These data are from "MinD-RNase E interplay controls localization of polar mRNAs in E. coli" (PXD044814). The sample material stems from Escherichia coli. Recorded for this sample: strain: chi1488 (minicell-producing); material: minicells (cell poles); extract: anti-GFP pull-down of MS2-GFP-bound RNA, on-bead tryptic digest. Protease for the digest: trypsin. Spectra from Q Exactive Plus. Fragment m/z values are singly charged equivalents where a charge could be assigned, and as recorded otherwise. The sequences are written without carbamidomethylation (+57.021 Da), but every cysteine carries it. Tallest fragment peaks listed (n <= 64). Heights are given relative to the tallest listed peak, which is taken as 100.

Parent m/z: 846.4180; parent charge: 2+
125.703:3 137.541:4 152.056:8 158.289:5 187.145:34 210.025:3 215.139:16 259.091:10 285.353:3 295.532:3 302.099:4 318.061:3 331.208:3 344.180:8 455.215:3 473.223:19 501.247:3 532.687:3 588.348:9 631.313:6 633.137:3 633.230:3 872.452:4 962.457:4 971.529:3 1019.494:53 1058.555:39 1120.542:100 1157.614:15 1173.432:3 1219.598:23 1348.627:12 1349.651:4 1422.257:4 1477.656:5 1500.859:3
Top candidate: TLEEVTGDQMGVTGVR [very high]
Mods: none; Calculated monoisotopic mass: 1690.8196 Da; Share of listed intensity explained: 69%; Protein match: Thioredoxin reductase (trxB, P0A9P5); Position in protein: 207-222; Species: Escherichia coli
Matched peaks: 187.15 -> a2+, 215.14 -> b2+, 259.09 -> internal EE, 331.21 -> y3+, 344.18 -> b3+, 455.22 -> b4-H2O+, 473.22 -> b4+, 501.25 -> y10-H2O++, 588.35 -> y6+, 962.46 -> y9+, 1019.49 -> y10+, 1120.54 -> y11+, 1219.60 -> y12+, 1348.63 -> y13+